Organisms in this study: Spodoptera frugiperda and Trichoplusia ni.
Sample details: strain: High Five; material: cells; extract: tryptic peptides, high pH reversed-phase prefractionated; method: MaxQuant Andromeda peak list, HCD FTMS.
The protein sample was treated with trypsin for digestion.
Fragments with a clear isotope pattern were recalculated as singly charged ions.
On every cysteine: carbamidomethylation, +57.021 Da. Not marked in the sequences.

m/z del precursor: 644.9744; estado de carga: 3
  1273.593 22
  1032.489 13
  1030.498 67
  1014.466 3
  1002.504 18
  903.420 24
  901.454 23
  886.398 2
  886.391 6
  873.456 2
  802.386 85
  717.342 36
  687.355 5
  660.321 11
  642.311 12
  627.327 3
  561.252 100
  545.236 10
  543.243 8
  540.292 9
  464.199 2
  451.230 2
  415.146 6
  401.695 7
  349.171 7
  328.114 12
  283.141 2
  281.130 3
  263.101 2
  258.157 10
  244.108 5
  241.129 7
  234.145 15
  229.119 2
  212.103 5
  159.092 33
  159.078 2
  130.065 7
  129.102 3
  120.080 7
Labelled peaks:
234.145 → y2 +SK
349.171 → y3 +D
464.199 → y4 +D
561.252 → y5 +P
281.130 → y5++
660.321 → y6 +V
717.342 → y7 +G
903.420 → y8 +W
258.157 → b2 +TR
540.292 → b5 +PAN
687.355 → b6 +F
802.386 → b7 +D
401.695 → b7++
901.454 → b8 +V
451.230 → b8++
1030.498 → b9 +E
1273.593 → b11 +WG
129.102 → y1-H2O
543.243 → y5-H2O
642.311 → y6-H2O
886.391 → y8-NH3
241.129 → b2-NH3
873.456 → a8
1002.504 → a9
229.119 → internal VE
244.108 → internal WG
263.101 → internal FD
283.141 → internal PAN
328.114 → internal PDD
415.146 → internal PDDS
545.236 → internal PANFD
120.080 → imm F
159.092 → imm W
Leading candidate: TRPANFDVEWGVPDDSK (99%)
Modified residues: none
Monoisotopic mass: 1931.9014 Da
Intensity explained: 94%